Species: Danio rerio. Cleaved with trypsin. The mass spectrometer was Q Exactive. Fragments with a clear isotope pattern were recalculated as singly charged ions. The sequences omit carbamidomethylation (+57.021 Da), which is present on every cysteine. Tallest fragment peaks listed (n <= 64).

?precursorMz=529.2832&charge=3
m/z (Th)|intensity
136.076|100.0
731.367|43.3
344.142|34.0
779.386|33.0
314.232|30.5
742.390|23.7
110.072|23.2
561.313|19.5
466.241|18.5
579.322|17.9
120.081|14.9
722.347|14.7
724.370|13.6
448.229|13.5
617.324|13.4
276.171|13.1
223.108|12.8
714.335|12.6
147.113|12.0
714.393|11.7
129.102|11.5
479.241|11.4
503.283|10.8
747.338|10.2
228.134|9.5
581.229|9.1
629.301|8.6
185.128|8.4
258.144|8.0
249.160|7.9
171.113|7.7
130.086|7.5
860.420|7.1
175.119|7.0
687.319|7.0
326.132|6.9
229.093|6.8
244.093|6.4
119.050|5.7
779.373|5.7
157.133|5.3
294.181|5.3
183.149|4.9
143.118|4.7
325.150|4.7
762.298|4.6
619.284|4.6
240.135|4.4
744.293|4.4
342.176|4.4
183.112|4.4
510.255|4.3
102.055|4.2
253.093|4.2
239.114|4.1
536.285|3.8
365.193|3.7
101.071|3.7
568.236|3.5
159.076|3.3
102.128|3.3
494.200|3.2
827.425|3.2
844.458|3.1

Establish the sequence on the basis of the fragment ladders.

In neutral form, the 3+ precursor at m/z 529.2832 has a mass of 1584.828 Da.

y series, C-terminal residue first, counted from water plus a proton (19.018):
y1 147.113: +128.095 = K
y? 503.283: +356.170 = residues not identified by this step
y? 617.324: +114.041 = N
y? 731.367: +114.043 = N
y? 844.458: +113.091 = L/I
Going from the last y ion to the whole peptide (MH+): 741.38 = residues not identified by this step

b ladder from the N-terminus, baseline proton = 1.007:
b2 228.134: +227.127 = a mass that would fit A + R, or L/I + N, or Q + V
b3 365.193: +137.059 = H
b4 466.241: +101.048 = T
b5 579.322: +113.081 = L/I
b6 742.390: +163.068 = Y

So far the sequence reads [227.127 Da]HTLYLNN[356.170 Da]K, with masses in place of the unread parts. I and L are not distinguished.

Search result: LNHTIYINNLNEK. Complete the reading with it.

LN weighs 227.127, for the gap of 227.127.
LNE weighs 356.170, for the gap of 356.170.
The whole peptide comes to 1584.826 Da, against 1584.828 measured.

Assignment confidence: 99%
Fragment ions: Imm-E (102.055), Imm-H (110.072), y1-H2O (129.102), y1-NH3 (130.086), Imm-Y (136.076), y1 (147.113), b2 (228.134), int(NN) (229.093), int(HT) (239.114), int(NE) (244.093), y2-H2O (258.144), int(INN) (342.176), b3 (365.193), b4-H2O (448.229), b4 (466.241), y4 (503.283), b5-H2O (561.313), b5 (579.322), y5 (617.324), y6-NH3 (714.335), a6 (714.393), y6 (731.367), b6 (742.390), y7-NH3 (827.425), y7 (844.458)